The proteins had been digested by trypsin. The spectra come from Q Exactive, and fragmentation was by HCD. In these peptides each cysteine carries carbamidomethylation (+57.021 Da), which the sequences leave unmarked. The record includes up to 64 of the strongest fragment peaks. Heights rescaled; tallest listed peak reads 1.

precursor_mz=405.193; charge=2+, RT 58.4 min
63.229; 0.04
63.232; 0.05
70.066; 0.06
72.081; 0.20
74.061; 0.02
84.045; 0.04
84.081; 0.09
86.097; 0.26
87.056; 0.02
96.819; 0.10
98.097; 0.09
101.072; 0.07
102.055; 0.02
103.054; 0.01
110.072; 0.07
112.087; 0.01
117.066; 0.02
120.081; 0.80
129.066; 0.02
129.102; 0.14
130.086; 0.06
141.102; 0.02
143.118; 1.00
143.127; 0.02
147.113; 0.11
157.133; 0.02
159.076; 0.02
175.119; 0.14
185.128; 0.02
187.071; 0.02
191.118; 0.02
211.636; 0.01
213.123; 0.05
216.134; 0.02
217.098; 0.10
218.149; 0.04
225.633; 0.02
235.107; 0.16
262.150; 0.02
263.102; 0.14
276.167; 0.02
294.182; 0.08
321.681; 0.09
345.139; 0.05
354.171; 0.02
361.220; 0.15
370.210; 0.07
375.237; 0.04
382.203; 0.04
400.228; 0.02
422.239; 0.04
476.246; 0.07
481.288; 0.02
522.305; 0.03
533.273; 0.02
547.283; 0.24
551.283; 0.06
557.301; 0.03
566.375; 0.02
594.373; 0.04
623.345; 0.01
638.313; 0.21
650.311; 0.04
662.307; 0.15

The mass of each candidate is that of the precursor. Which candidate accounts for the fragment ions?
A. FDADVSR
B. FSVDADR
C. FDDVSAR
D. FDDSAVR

The answer is A.

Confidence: near certain
Assignments: {"y1": 175.119, "y2": 262.150, "y3": 361.220, "y4": 476.246, "y5": 547.283, "y6": 662.307, "b2": 263.102, "a2": 235.107, "imm. V": 72.081, "imm. R-NH3": 112.087, "imm. F": 120.081}